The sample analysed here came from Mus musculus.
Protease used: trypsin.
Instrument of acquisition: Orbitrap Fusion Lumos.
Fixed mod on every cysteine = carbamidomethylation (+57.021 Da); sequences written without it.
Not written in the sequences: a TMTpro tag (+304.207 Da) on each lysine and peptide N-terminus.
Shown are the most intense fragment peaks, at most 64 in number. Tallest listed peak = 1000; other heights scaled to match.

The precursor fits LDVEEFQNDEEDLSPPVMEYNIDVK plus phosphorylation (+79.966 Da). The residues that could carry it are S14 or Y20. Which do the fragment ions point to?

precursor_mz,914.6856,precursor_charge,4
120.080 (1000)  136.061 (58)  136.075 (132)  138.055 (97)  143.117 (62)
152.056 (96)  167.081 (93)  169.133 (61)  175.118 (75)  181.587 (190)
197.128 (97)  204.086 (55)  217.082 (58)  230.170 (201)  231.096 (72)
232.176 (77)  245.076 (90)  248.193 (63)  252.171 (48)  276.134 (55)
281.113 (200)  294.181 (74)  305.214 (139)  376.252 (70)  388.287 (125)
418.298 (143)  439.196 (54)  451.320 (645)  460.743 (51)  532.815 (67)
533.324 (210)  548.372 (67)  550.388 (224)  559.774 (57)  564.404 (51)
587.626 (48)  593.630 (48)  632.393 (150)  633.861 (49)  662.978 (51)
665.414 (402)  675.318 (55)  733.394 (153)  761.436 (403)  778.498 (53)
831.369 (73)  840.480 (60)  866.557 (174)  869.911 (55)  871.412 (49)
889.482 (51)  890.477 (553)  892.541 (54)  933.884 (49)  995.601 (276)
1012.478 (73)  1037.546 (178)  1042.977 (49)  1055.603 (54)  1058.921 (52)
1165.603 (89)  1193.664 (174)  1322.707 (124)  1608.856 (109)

The modification is located at S14, i.e. LDVEEFQNDEEDLS(ph)PPVMEYNIDVK. A fit to y6 at 1055.603 and y11 at 1608.856 is obtained with S14 and not with Y20.

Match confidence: 0.99
Labelled peaks: 120.080 -> imm. F, 136.075 -> imm. Y, 169.133 -> internal-PV-CO, 197.128 -> internal-PV, 217.082 -> internal-DE-CO, 245.076 -> internal-DE, 276.134 -> internal-FQ, 294.181 -> internal-PPV, 305.214 -> cleaved tag, 418.298 -> b1, 451.320 -> y1, 533.324 -> b2, 550.388 -> y2, 632.393 -> b3, 665.414 -> y3, 761.436 -> b4, 778.498 -> y4, 890.477 -> b5, 892.541 -> y5, 1037.546 -> b6, 1055.603 -> y6, 1165.603 -> b7, 1608.856 -> y11